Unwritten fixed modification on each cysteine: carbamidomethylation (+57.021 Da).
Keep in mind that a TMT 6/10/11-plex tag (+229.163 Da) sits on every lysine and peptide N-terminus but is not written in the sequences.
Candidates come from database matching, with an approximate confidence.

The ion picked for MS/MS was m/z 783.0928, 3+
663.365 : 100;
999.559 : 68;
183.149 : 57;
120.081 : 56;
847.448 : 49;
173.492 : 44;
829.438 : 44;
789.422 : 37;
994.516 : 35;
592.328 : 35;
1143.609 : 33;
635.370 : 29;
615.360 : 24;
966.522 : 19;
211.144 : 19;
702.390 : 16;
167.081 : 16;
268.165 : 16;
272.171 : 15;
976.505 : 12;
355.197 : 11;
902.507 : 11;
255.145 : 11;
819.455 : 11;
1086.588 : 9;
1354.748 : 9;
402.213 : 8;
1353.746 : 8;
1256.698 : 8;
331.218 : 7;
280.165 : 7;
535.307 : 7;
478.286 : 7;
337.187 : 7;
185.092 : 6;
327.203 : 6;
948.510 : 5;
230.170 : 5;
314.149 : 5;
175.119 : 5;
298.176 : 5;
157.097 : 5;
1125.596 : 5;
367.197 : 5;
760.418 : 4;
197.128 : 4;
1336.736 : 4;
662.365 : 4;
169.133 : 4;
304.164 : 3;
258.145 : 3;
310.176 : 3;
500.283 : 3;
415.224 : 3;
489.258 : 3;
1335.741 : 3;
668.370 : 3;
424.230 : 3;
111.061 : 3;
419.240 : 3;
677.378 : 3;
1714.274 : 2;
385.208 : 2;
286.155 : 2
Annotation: imm F = 120.08, internal PS-CO = 157.10, internal PS-H2O = 167.08, internal PV-CO = 169.13, y1 = 175.12, internal PL-CO = 183.15, internal PS = 185.09, internal PV = 197.13, internal PL = 211.14, tag ion = 230.17, y2-NH3 = 255.15, internal LGS = 258.15, internal PLG = 268.17, y2 = 272.17, internal SPL-H2O = 280.17, internal SPL = 298.18, b1 = 331.22, internal PLGS = 355.20, internal SPLS = 385.21, y3-NH3 = 402.21, y3 = 419.24, b2 = 478.29, y9++ = 500.28, b3 = 535.31, b4 = 592.33, y5 = 615.36, a5 = 635.37, b5 = 663.37, y13-H2O++ = 668.37, y13++ = 677.38, y6 = 702.39, b6 = 760.42, y7 = 789.42, a7 = 819.46, b7-H2O = 829.44, b7 = 847.45, y8 = 902.51, a8 = 966.52, b8-H2O = 976.51, b8 = 994.52, y9 = 999.56, y10 = 1086.59, y11-H2O = 1125.60, y11 = 1143.61, y12 = 1256.70, y13-H2O = 1335.74, y13-H2O isotope = 1336.74, y13 = 1353.75, y13 isotope = 1354.75
Shortlist: {"TFGGAPSFPLGSPLSSPVFPR": "99%"}
PTMs: only the fixed ones
Formula: C108[13C]4H168N25[15N]O29
Theoretical neutral mass: 2346.2575 Da
Intensity explained: 90%
Bond coverage: 19 of 20
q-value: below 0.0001

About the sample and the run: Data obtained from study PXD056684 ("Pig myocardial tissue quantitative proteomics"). organism=Sus scrofa domesticus. Myocardial proteins were digested with trypsin on 30K filters and labelled with TMT10plex. Peptides were separated on a 50 cm C18 nano-column with a 300 min gradient and analysed on an Orbitrap Fusion by DDA with HCD fragmentation. Recorded for this sample: strain: Large White; material: myocardial tissue. Peptides were produced with trypsin as the protease. MS2 spectra: HCD, acquired on Orbitrap Fusion.